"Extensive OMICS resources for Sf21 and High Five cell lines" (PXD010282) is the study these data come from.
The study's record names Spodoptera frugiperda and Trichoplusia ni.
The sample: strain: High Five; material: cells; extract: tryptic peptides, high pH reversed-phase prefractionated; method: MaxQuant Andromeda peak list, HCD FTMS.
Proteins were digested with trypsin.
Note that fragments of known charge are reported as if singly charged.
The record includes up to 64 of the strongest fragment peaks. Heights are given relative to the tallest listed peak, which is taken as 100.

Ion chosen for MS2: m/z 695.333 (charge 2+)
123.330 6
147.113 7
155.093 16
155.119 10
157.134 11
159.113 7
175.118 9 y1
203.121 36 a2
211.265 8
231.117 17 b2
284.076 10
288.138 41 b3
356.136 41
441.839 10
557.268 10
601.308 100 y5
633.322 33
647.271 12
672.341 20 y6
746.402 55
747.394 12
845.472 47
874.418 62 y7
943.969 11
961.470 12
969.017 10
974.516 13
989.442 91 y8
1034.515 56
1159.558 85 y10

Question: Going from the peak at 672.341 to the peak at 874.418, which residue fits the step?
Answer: It works out to 202.077, which fits tryptophan (W) with oxidation (residue mass 202.074).

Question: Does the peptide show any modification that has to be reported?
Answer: Yes, the peptide is modified: oxidation on W6.

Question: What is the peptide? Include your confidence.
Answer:
1) VMGIDW[+15.9949]APNTNR	fairly high

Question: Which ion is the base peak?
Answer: The ion y5 gives the peak at m/z 601.308; it corresponds to the last 5 residues (PNTNR), charge 1+.

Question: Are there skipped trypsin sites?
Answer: No site was missed.

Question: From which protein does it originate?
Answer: Actin-related protein 2/3 complex subunit (arpc40, H9CTT0, Spodoptera frugiperda), residues 58 to 69; it is shared, with other genes numbering 2.

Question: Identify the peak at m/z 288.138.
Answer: Ion b3 is the peak at m/z 288.138: the first 3 residues (VMG), charge 1+.